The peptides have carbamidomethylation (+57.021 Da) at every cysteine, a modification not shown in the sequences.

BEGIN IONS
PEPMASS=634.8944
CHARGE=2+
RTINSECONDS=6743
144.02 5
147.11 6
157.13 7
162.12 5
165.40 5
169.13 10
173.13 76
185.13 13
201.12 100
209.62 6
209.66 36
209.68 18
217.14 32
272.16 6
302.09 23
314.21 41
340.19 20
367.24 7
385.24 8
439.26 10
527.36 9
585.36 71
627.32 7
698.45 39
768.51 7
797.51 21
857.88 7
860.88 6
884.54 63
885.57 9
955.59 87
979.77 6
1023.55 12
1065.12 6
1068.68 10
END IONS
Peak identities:
m/z 147.11: y1 +K
m/z 585.36: y5
m/z 698.45: y6 +L
m/z 797.51: y7 +V
m/z 884.54: y8 +S
m/z 955.59: y9 +A
m/z 1068.68: y10 +I
m/z 201.12: b2 +SL
m/z 314.21: b3 +I
m/z 385.24: b4 +A
m/z 367.24: b4-H2O
m/z 173.13: a2
m/z 157.13: int IA-CO
m/z 185.13: int IA
m/z 340.19: int LPE
Shortlist:
* SLIASVLPELVK, 99%
Modified residues: none | Mass error: -0.7 ppm | Matched intensity: 72% | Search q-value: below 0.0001 | Taxon: Liquorilactobacillus hordei | Residues whose order the peaks leave open: S1-L2, P8-V11

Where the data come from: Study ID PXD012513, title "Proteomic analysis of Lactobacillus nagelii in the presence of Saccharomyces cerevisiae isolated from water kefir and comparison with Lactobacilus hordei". Sample conditions: organism: Liquorilactobacillus hordei; strain: TMW 1.1822; material: whole culture cells; treatment: none (single culture); time: 10 hour; medium: water kefir medium. Proteins were digested with trypsin. Note that the data were acquired on Q Exactive HF with HCD fragmentation.